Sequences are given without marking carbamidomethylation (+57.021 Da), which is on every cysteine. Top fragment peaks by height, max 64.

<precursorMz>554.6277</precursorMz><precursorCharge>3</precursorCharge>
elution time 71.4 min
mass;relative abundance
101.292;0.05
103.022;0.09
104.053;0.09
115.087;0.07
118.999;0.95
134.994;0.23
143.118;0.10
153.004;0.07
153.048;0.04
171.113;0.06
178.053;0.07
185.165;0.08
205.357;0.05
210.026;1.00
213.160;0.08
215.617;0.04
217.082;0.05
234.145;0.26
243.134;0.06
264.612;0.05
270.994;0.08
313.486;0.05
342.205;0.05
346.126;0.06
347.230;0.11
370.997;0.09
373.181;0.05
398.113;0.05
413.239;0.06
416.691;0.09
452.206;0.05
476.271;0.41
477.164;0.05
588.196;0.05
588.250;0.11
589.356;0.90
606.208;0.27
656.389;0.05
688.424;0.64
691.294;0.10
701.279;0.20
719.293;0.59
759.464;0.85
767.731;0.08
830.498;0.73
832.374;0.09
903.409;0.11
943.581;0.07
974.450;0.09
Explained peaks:
234.15 y2 +SK
347.23 y3 +I
476.27 y4 +E
589.36 y5 +L
688.42 y6 +V
759.46 y7 +A
830.50 y8 +A
943.58 y9 +L
477.16 b4
606.21 b5 +E
719.29 b6 +L
832.37 b7 +L
903.41 b8 +A
974.45 b9 +A
588.20 b5-18
701.28 b6-18
691.29 a6
143.12 internal AV-28
171.11 internal AV
185.17 internal VL-28
213.16 internal VL
217.08 internal SE
243.13 internal EL
342.21 internal VLE
346.13 internal SEE
413.24 internal AVLE
104.05 Imm-M
Candidate: MSEEELLAAVLEISK
Confidence: 0.99
Elemental formula: C72H124N16O26S
Monoisotopic mass: 1660.8593 Da
Share of listed intensity explained: 64%
Bond coverage: 10 of 14
Source protein: Ubiquitin carboxyl-terminal hydrolase 37 (USP37, Q86T82)
Residues: 703-717
Taxon: Homo sapiens
Residues the ladder does not order: M1-E4, S14-K15

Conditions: The sample derives from Homo sapiens. The sample: strain: U2OS; material: cells; method: Q Exactive HF; fraction: F3. Cleavage enzyme: trypsin. Fragmentation mode: HCD.